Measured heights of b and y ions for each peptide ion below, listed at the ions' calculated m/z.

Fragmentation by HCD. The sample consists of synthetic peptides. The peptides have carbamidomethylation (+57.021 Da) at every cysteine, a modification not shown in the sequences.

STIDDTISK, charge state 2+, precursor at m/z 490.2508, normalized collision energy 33
mass:147.1128 | height:74 | ion:y(1)
mass:189.0870 | height:370 | ion:b(2)
mass:234.1448 | height:366 | ion:y(2)
mass:302.1711 | height:23 | ion:b(3)
mass:347.2289 | height:126 | ion:y(3)
mass:396.2109 | height:30 | ion:y(7)++
mass:417.1980 | height:48 | ion:b(4)
mass:448.2766 | height:163 | ion:y(4)
mass:532.2249 | height:40 | ion:b(5)
mass:563.3035 | height:259 | ion:y(5)
mass:678.3304 | height:1000 | ion:y(6)
mass:791.4146 | height:756 | ion:y(7)
mass:892.4622 | height:43 | ion:y(8)

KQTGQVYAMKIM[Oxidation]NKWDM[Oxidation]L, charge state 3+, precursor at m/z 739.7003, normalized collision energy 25
mass:132.1019 | height:100 | ion:y(1)
mass:257.1608 | height:167 | ion:b(2)
mass:279.1373 | height:434 | ion:y(2)
mass:358.2085 | height:81 | ion:b(3)
mass:394.1642 | height:121 | ion:y(3)
mass:438.7323 | height:72 | ion:b(8)++
mass:541.7541 | height:135 | ion:y(8)++
mass:543.2885 | height:116 | ion:b(5)
mass:568.3000 | height:55 | ion:b(10)++
mass:580.2436 | height:80 | ion:y(4)
mass:605.8016 | height:162 | ion:y(9)++
mass:624.8421 | height:305 | ion:b(11)++
mass:642.3569 | height:197 | ion:b(6)
mass:671.3218 | height:114 | ion:y(10)++
mass:698.3598 | height:163 | ion:b(12)++
mass:706.8404 | height:116 | ion:y(11)++
mass:708.3385 | height:113 | ion:y(5)
mass:755.3812 | height:94 | ion:b(13)++
mass:788.3721 | height:222 | ion:y(12)++
mass:805.4203 | height:164 | ion:b(7)
mass:819.4287 | height:174 | ion:b(14)++
mass:822.3815 | height:200 | ion:y(6)
mass:837.9062 | height:156 | ion:y(13)++
mass:876.4574 | height:274 | ion:b(8)
mass:912.4684 | height:193 | ion:b(15)++
mass:930.4463 | height:325 | ion:y(15)++
mass:969.4169 | height:267 | ion:y(7)
mass:969.9819 | height:310 | ion:b(16)++
mass:980.9701 | height:1000 | ion:y(16)++
mass:1007.4979 | height:348 | ion:b(9)
mass:1044.9994 | height:754 | ion:y(17)++
mass:1082.5009 | height:278 | ion:y(8)
mass:1135.5929 | height:74 | ion:b(10)
mass:1210.5958 | height:96 | ion:y(9)

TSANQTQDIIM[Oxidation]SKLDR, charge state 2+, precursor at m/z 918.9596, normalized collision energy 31
mass:175.1190 | height:410 | ion:y(1)
mass:189.0870 | height:136 | ion:b(2)
mass:290.1459 | height:235 | ion:y(2)
mass:374.1670 | height:203 | ion:b(4)
mass:403.2299 | height:355 | ion:y(3)
mass:502.2256 | height:298 | ion:b(5)
mass:531.3250 | height:166 | ion:y(4)
mass:603.2733 | height:100 | ion:b(6)
mass:618.3569 | height:325 | ion:y(5)
mass:668.3505 | height:59 | ion:y(11)++
mass:732.3798 | height:166 | ion:y(12)++
mass:765.3923 | height:478 | ion:y(6)
mass:789.4012 | height:444 | ion:y(13)++
mass:824.9198 | height:490 | ion:y(14)++
mass:846.3588 | height:274 | ion:b(8)
mass:868.4358 | height:199 | ion:y(15)++
mass:878.4764 | height:1000 | ion:y(7)
mass:959.4429 | height:158 | ion:b(9)
mass:991.5605 | height:442 | ion:y(8)
mass:1106.5874 | height:553 | ion:y(9)
mass:1234.6460 | height:568 | ion:y(10)
mass:1335.6937 | height:700 | ion:y(11)
mass:1463.7522 | height:121 | ion:y(12)
mass:1662.8003 | height:61 | ion:b(15)

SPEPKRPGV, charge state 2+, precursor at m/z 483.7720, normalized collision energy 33
mass:185.0921 | height:214 | ion:b(2)
mass:272.1605 | height:55 | ion:y(3)
mass:314.1347 | height:130 | ion:b(3)
mass:327.2083 | height:127 | ion:y(6)++
mass:348.1954 | height:7 | ion:b(6)++
mass:391.7296 | height:8 | ion:y(7)++
mass:396.7218 | height:5 | ion:b(7)++
mass:425.2325 | height:11 | ion:b(8)++
mass:428.2616 | height:45 | ion:y(4)
mass:440.2560 | height:212 | ion:y(8)++
mass:556.3566 | height:51 | ion:y(5)
mass:653.4093 | height:1000 | ion:y(6)
mass:695.3835 | height:23 | ion:b(6)
mass:782.4519 | height:227 | ion:y(7)
mass:792.4363 | height:6 | ion:b(7)
mass:879.5047 | height:20 | ion:y(8)

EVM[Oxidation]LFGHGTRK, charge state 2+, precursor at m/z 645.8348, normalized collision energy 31
mass:147.1128 | height:104 | ion:y(1)
mass:229.1183 | height:164 | ion:b(2)
mass:376.1537 | height:449 | ion:b(3)
mass:401.7196 | height:67 | ion:y(7)++
mass:404.2616 | height:60 | ion:y(3)
mass:458.2616 | height:58 | ion:y(8)++
mass:461.2831 | height:331 | ion:y(4)
mass:489.2378 | height:96 | ion:b(4)
mass:531.7793 | height:322 | ion:y(9)++
mass:572.7820 | height:210 | ion:b(10)++
mass:581.3135 | height:264 | ion:y(10)++
mass:598.3420 | height:361 | ion:y(5)
mass:655.3634 | height:1000 | ion:y(6)
mass:802.4318 | height:777 | ion:y(7)
mass:915.5159 | height:427 | ion:y(8)
mass:1062.5513 | height:85 | ion:y(9)

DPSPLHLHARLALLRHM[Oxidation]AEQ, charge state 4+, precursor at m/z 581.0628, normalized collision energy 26
mass:147.0764 | height:427 | ion:y(1)
mass:213.0870 | height:154 | ion:b(2)
mass:276.1190 | height:15 | ion:y(2)
mass:300.1190 | height:175 | ion:b(3)
mass:494.1915 | height:18 | ion:y(4)
mass:512.2999 | height:35 | ion:b(14)+++
mass:521.2842 | height:27 | ion:y(13)+++
mass:558.9789 | height:20 | ion:y(14)+++
mass:599.3240 | height:22 | ion:y(10)++
mass:604.6652 | height:151 | ion:y(15)+++
mass:610.0200 | height:20 | ion:b(16)+++
mass:642.3599 | height:57 | ion:y(16)+++
mass:659.0317 | height:45 | ion:b(17)+++
mass:674.7108 | height:1000 | ion:y(17)+++
mass:677.3746 | height:24 | ion:y(11)++
mass:682.7108 | height:151 | ion:b(18)+++
mass:703.7214 | height:493 | ion:y(18)+++
mass:725.7250 | height:482 | ion:b(19)+++
mass:736.0724 | height:29 | ion:y(19)+++
mass:781.4226 | height:29 | ion:y(13)++
mass:837.9647 | height:29 | ion:y(14)++

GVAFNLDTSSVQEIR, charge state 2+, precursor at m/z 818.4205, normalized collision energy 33
mass:157.0972 | height:370 | ion:b(2)
mass:175.1190 | height:194 | ion:y(1)
mass:228.1343 | height:651 | ion:b(3)
mass:288.2030 | height:246 | ion:y(2)
mass:375.2027 | height:73 | ion:b(4)
mass:417.2456 | height:108 | ion:y(3)
mass:489.2456 | height:20 | ion:b(5)
mass:545.3042 | height:196 | ion:y(4)
mass:602.3297 | height:45 | ion:b(6)
mass:644.3726 | height:98 | ion:y(5)
mass:717.3566 | height:9 | ion:b(7)
mass:731.4046 | height:237 | ion:y(6)
mass:818.4366 | height:436 | ion:y(7)
mass:919.4843 | height:650 | ion:y(8)
mass:1034.5112 | height:1000 | ion:y(9)
mass:1147.5953 | height:455 | ion:y(10)
mass:1219.5953 | height:4 | ion:b(12)
mass:1261.6383 | height:503 | ion:y(11)
mass:1408.7067 | height:107 | ion:y(12)
mass:1479.7438 | height:49 | ion:y(13)

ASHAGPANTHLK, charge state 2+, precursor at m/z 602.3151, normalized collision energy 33
mass:147.1128 | height:249 | ion:y(1)
mass:260.1969 | height:244 | ion:y(2)
mass:296.1353 | height:560 | ion:b(3)
mass:367.1725 | height:320 | ion:b(4)
mass:397.2558 | height:269 | ion:y(3)
mass:472.7203 | height:418 | ion:b(10)++
mass:523.2805 | height:770 | ion:y(10)++
mass:837.4577 | height:828 | ion:y(8)
mass:908.4948 | height:1000 | ion:y(9)

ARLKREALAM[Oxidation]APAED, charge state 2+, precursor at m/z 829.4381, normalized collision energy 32
mass:228.1455 | height:200 | ion:b(2)
mass:263.0874 | height:94 | ion:y(2)
mass:334.1245 | height:103 | ion:y(3)
mass:431.1772 | height:839 | ion:y(4)
mass:502.2144 | height:165 | ion:y(5)
mass:578.8346 | height:248 | ion:b(10)++
mass:614.3531 | height:188 | ion:b(11)++
mass:625.4257 | height:141 | ion:b(5)
mass:762.9194 | height:1000 | ion:b(14)++

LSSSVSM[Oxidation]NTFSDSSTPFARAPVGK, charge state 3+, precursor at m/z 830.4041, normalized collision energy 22
mass:147.1128 | height:44 | ion:y(1)
mass:201.1234 | height:339 | ion:b(2)
mass:204.1343 | height:102 | ion:y(2)
mass:375.1874 | height:87 | ion:b(4)
mass:400.2554 | height:42 | ion:y(4)
mass:471.7796 | height:211 | ion:y(9)++
mass:474.2558 | height:215 | ion:b(5)
mass:522.3035 | height:44 | ion:y(10)++
mass:609.3355 | height:102 | ion:y(12)++
mass:666.8489 | height:41 | ion:y(13)++
mass:708.3232 | height:146 | ion:b(7)
mass:710.3650 | height:159 | ion:y(14)++
mass:783.8992 | height:160 | ion:y(15)++
mass:834.4230 | height:154 | ion:y(16)++
mass:891.4445 | height:181 | ion:y(17)++
mass:942.5519 | height:167 | ion:y(9)
mass:964.9622 | height:173 | ion:y(18)++
mass:1008.4782 | height:1000 | ion:y(19)++
mass:1009.9598 | height:633 | ion:b(19)++
mass:1058.0125 | height:159 | ion:y(20)++
mass:1101.5284 | height:99 | ion:y(21)++
mass:1145.0444 | height:143 | ion:y(22)++
mass:1188.5604 | height:71 | ion:y(23)++

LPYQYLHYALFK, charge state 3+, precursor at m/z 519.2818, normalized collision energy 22
mass:147.1128 | height:47 | ion:y(1)
mass:211.1441 | height:120 | ion:b(2)
mass:294.1812 | height:23 | ion:y(2)
mass:321.1865 | height:7 | ion:y(5)++
mass:374.2074 | height:12 | ion:b(3)
mass:389.7159 | height:40 | ion:y(6)++
mass:407.2653 | height:11 | ion:y(3)
mass:446.2580 | height:8 | ion:y(7)++
mass:458.2398 | height:96 | ion:b(7)++
mass:478.3024 | height:35 | ion:y(4)
mass:502.2660 | height:16 | ion:b(4)
mass:527.7897 | height:45 | ion:y(8)++
mass:539.7715 | height:23 | ion:b(8)++
mass:575.2900 | height:53 | ion:b(9)++
mass:591.8190 | height:65 | ion:y(9)++
mass:631.8320 | height:48 | ion:b(10)++
mass:641.3657 | height:78 | ion:y(5)
mass:665.3293 | height:29 | ion:b(5)
mass:673.3506 | height:522 | ion:y(10)++
mass:705.3663 | height:12 | ion:b(11)++
mass:721.8770 | height:1000 | ion:y(11)++
mass:778.4134 | height:51 | ion:b(6)
mass:778.4246 | height:51 | ion:y(6)
mass:891.5087 | height:12 | ion:y(7)
mass:1054.5720 | height:20 | ion:y(8)
mass:1149.5728 | height:11 | ion:b(9)
mass:1182.6306 | height:9 | ion:y(9)
mass:1262.6569 | height:6 | ion:b(10)

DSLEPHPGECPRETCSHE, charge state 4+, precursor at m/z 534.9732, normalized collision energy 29
mass:148.0604 | height:1000 | ion:y(1)
mass:203.0663 | height:207 | ion:b(2)
mass:285.1194 | height:31 | ion:y(2)
mass:316.1503 | height:44 | ion:b(3)
mass:486.8627 | height:103 | ion:y(12)+++
mass:532.5490 | height:304 | ion:y(13)+++
mass:564.9000 | height:596 | ion:y(14)+++
mass:607.9141 | height:110 | ion:y(15)+++
mass:645.6088 | height:314 | ion:y(16)+++
mass:674.6195 | height:110 | ion:y(17)+++
mass:681.2641 | height:35 | ion:y(11)++
mass:729.7905 | height:903 | ion:y(12)++
mass:846.8463 | height:113 | ion:y(14)++
mass:995.4125 | height:50 | ion:b(17)++